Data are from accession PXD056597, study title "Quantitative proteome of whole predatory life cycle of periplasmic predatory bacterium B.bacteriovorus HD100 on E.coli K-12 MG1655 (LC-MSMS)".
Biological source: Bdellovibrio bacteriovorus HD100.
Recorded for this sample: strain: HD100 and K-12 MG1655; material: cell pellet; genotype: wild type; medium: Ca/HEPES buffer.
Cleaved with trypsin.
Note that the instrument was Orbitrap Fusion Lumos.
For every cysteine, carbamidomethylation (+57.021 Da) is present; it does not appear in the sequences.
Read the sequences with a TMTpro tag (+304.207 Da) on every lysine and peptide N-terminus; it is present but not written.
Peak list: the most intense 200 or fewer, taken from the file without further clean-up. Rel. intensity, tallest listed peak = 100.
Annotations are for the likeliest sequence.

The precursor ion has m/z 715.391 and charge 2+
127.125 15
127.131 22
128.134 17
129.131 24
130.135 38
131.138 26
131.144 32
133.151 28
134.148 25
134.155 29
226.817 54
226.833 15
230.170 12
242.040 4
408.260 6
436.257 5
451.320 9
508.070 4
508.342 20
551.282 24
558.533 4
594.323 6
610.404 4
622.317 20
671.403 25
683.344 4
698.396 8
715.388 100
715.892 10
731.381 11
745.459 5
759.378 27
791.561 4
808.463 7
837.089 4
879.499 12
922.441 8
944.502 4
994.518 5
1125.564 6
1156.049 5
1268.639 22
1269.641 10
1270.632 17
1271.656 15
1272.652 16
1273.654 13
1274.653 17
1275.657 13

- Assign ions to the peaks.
  y1 +K: 451.320
y2 +G: 508.342
y3 +Y: 671.403
y4 +H: 808.463
y5 +A: 879.499
y6 +D: 994.518
b1 +M: 436.257
b2 +D: 551.282
b3 +A: 622.317
b4 +H: 759.378
b5 +Y: 922.441
a1: 408.260
a3: 594.323
a4: 731.381
parent^2: 715.388
tag reporter: 127.125
tag reporter: 127.131
tag reporter: 128.134
tag reporter: 129.131
tag reporter: 130.135
tag reporter: 131.138
tag reporter: 131.144
tag reporter: 133.151
tag reporter: 134.148
tag reporter: 134.155
parent^2 isotope: 715.892

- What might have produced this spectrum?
  MDAHYGK, 0.99

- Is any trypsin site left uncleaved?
  Missed sites: 0.

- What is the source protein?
  Gamma-glutamylcyclotransferase (Bd1350, Q6MNB0), residues 1 to 7.

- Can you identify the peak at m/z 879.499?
  The m/z 879.499 peak is y5, meaning the last 5 residues (AHYGK), charge 1+.

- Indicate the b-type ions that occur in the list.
  b1, b2, b3, b4 and b5.